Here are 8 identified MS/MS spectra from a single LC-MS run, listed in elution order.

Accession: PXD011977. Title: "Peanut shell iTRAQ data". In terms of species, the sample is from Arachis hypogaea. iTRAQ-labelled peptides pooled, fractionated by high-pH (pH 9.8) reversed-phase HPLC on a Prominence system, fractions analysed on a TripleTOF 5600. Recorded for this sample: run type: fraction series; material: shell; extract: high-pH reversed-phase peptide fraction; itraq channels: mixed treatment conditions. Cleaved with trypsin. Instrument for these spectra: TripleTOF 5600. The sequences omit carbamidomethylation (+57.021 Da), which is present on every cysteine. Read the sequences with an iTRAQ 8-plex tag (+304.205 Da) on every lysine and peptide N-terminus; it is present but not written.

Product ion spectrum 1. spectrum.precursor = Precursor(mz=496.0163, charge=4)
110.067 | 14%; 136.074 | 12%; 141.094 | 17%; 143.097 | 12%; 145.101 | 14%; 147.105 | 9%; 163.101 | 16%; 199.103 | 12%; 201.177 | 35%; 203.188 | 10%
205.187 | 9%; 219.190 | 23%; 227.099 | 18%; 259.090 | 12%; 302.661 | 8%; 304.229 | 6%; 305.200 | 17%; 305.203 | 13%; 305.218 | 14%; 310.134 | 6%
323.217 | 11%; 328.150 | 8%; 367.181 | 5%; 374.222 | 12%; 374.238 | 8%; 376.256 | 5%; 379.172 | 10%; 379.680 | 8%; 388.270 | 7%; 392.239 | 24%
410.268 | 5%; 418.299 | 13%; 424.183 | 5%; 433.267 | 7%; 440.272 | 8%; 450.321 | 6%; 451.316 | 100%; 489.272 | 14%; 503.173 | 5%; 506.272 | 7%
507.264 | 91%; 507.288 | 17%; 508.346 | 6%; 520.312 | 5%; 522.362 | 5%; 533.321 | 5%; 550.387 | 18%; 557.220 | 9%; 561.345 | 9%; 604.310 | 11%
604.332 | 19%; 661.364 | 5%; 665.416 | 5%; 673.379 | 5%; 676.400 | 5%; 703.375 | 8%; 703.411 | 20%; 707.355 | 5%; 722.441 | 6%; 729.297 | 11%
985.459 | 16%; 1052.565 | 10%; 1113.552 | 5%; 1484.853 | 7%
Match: SDPVPETNDGDVK
Confidence in the match: 0.99
Chemical formula: C70[13C]14H137N21[15N]2O31; Calculated monoisotopic mass: 1980.0261 Da
Fragment matches: 328.150: int. PET | 392.239: b1 | 451.316: y1 | 507.264: b2 | 550.387: y2 | 557.220: int. PETND | 604.332: b3 | 665.416: y3 | 722.441: y4 | 1052.565: y7

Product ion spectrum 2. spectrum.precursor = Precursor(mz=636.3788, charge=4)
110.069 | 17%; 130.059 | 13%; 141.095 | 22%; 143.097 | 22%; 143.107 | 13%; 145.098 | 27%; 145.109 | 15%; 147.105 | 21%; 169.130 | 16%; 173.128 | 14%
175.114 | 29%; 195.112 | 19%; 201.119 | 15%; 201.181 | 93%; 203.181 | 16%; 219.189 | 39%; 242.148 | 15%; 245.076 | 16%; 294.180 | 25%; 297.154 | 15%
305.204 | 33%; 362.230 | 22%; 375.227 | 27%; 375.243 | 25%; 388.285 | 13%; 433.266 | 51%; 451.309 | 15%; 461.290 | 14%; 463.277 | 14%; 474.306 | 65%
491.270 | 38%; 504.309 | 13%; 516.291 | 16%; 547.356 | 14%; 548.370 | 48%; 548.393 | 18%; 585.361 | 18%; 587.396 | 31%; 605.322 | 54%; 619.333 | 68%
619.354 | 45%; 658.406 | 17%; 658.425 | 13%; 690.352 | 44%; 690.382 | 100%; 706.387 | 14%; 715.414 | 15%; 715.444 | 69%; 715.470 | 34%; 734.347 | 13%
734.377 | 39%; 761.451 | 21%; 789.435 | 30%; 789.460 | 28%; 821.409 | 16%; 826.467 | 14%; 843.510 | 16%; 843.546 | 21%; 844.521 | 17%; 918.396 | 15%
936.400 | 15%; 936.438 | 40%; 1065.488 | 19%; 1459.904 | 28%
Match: QADAVPPVPSKPAQPK
Confidence in the match: 0.90
Chemical formula: C94[13C]21H192N29[15N]3O31; Calculated monoisotopic mass: 2541.5047 Da
Fragment matches: 433.266: b1 | 504.309: b2 | 548.370: y2 | 585.361: y11+++ | 619.333: b3 | 690.382: b4 | 789.435: b5 | 844.521: y5
Apparently also in the isolation window: GENESDEQGAIVTVR/3 at m/z 636.66, with 474.306: y4 | 605.322: b3 | 658.425: y6 | 715.444: y7

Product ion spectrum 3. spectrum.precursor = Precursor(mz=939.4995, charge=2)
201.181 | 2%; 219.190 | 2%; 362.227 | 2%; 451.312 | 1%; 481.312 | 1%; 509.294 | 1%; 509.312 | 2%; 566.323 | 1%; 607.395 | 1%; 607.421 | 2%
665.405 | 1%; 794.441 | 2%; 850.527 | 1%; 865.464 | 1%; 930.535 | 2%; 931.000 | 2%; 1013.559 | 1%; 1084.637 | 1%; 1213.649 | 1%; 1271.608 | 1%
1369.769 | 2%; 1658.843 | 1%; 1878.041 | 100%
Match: GFGVEAYGADRK
Confidence in the match: 0.90
Chemical formula: C70[13C]14H132N22[15N]2O24; Calculated monoisotopic mass: 1877.0257 Da
Fragment matches: 362.227: b1 | 451.312: y1 | 481.312: a2 | 509.294: b2 | 566.323: b3 | 607.421: y2 | 665.405: b4 | 794.441: b5 | 865.464: b6 | 931.000: parent-NH3++ | 1013.559: y6 | 1213.649: y8 | 1271.608: b10

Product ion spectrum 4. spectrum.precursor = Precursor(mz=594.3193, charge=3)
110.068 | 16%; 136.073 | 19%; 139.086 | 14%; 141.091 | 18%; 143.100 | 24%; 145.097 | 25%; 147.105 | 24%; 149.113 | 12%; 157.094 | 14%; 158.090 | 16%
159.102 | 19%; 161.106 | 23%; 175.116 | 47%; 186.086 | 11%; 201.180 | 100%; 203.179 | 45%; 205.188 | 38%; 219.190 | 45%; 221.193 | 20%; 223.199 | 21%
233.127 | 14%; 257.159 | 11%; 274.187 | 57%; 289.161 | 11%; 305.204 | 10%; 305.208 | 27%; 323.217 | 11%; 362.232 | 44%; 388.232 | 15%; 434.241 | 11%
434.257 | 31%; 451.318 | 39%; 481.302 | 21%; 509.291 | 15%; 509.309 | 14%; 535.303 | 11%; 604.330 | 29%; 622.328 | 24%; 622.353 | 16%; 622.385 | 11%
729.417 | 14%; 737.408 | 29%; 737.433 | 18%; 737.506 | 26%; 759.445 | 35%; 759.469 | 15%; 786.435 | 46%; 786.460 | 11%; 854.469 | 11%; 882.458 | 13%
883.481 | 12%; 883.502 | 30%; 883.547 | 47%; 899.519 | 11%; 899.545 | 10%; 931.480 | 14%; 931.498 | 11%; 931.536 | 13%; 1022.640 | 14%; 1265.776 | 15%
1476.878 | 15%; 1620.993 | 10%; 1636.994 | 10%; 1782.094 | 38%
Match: ETSPYLGGGQVVGGR
Confidence in the match: 0.99
Chemical formula: C70[13C]7H125N22[15N]O25; Calculated monoisotopic mass: 1779.9422 Da
Fragment matches: 136.073: immonium Y | 158.090: y1-NH3 | 175.116: y1 | 289.161: y3 | 388.232: y4 | 434.257: b1 | 535.303: b2 | 604.330: b3-H2O | 622.328: b3 | 786.435: y9 | 882.458: b5 | 899.519: y10

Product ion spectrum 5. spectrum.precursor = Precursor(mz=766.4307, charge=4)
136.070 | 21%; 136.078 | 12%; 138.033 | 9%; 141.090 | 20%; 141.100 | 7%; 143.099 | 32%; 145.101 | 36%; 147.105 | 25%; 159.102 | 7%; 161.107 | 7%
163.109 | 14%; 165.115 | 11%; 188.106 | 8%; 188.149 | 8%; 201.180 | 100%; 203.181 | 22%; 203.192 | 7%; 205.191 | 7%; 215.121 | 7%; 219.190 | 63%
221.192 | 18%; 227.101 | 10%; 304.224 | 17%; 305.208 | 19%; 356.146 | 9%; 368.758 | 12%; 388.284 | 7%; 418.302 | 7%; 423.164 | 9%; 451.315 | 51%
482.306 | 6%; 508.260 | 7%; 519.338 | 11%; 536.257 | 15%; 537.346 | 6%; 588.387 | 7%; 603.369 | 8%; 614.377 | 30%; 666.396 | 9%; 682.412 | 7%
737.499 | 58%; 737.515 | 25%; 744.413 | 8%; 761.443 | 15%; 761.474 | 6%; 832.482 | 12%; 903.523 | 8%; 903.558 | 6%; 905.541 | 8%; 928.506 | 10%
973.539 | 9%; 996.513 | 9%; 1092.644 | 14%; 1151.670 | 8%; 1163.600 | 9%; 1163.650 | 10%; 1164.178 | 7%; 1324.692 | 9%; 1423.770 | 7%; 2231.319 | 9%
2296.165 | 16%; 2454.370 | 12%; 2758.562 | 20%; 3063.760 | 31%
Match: KPEEITKEEYAAFYK
Confidence in the match: 0.99
Chemical formula: C114[13C]28H224N30[15N]4O39; Calculated monoisotopic mass: 3061.7411 Da
Fragment matches: 136.078: immonium Y | 356.146: int. PEE | 451.315: y1 | 482.306: b3++ | 603.369: b5++ | 614.377: y2 | 666.396: b9+++ | 737.515: b1 | 744.413: b11+++ | 761.443: y3 | 832.482: y4 | 903.523: y5 | 1092.644: b4 | 1151.670: b12++ | 1324.692: y8

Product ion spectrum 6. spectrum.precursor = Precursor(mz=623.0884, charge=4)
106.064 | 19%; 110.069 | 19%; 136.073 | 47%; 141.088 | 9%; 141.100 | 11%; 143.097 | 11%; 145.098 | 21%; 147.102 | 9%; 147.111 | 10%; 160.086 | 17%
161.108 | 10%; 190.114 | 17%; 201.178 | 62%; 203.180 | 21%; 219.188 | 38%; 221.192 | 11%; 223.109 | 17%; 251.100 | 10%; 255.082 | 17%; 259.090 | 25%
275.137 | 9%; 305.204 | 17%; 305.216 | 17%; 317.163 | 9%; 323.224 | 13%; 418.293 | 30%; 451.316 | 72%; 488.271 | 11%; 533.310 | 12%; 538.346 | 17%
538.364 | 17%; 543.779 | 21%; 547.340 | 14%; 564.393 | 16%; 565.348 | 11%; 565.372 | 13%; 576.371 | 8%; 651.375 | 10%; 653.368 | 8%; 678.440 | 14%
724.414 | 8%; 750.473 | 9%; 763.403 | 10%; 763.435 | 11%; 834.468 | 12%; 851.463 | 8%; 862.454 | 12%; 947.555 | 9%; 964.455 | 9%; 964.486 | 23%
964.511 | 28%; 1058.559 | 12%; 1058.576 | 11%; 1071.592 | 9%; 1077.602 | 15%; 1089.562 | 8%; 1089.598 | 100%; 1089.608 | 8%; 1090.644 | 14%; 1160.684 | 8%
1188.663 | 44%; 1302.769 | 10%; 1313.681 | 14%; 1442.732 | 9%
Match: RFDESFINENAINAIK
Confidence in the match: 0.90
Chemical formula: C97[13C]14H177N29[15N]2O33; Calculated monoisotopic mass: 2488.3535 Da
Fragment matches: 451.316: y1 | 543.779: b6++ | 564.393: y2 | 1313.681: b8 | 1442.732: b9

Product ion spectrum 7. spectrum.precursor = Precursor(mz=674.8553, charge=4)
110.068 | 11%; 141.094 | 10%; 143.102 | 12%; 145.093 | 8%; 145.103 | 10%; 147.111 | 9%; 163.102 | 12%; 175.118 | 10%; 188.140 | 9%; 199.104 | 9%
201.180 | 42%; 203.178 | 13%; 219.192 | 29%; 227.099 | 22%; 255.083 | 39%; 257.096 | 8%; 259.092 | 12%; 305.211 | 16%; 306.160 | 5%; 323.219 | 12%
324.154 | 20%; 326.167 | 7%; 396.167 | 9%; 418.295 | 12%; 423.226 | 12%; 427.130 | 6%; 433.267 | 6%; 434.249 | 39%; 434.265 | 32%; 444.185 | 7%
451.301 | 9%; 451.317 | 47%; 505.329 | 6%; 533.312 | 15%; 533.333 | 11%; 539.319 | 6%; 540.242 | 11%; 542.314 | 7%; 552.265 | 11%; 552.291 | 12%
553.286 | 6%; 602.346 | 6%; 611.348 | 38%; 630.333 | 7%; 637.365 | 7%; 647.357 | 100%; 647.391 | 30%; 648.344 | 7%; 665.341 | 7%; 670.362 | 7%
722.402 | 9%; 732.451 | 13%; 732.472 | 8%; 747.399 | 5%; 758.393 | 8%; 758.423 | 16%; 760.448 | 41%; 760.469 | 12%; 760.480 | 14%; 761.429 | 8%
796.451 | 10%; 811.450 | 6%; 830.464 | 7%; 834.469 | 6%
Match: EVNLPPEVEIGSGNQAFCK
Confidence in the match: 0.90
Chemical formula: C104[13C]14H190N30[15N]2O37S; Calculated monoisotopic mass: 2695.4101 Da
Fragment matches: 305.211: intact tag | 324.154: int. PPE | 423.226: int. PPEV | 434.249: b1 | 451.317: y1 | 505.329: a2 | 533.333: b2 | 552.265: int. PPEVE | 611.348: y2 | 630.333: b3-NH3 | 647.357: b3 | 670.362: parent-H2O++++ | 732.451: a4 | 758.423: y3 | 760.448: b4

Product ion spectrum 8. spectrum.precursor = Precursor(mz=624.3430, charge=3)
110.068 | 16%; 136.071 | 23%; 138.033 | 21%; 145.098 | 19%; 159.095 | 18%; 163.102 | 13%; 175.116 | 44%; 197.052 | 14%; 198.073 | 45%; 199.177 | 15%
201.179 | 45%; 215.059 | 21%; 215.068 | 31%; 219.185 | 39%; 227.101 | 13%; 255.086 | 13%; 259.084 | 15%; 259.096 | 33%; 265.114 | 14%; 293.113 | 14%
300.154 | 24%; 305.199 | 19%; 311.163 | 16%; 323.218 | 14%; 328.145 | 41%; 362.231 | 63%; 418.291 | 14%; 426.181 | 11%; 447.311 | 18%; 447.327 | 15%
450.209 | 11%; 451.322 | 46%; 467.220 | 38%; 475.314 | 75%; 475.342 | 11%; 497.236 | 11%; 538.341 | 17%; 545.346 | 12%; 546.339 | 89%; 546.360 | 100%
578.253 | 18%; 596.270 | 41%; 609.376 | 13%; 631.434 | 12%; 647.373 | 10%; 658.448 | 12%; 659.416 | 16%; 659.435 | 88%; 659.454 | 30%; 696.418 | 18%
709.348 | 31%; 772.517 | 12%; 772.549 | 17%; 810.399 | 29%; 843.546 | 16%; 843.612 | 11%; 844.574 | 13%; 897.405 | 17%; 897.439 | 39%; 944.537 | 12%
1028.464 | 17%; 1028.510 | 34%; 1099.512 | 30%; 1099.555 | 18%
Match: GIALLAMSTLEYER
Confidence in the match: 0.99
Chemical formula: C76[13C]7H139N20[15N]O25S; Calculated monoisotopic mass: 1870.0177 Da
Fragment matches: 175.116: y1 | 362.231: b1 | 447.327: a2 | 467.220: y3 | 475.314: b2 | 546.360: b3 | 578.253: y4-H2O | 596.270: y4 | 659.435: b4 | 709.348: y5 | 772.517: b5 | 810.399: y6 | 843.546: b6 | 897.439: y7 | 1028.464: y8 | 1099.512: y9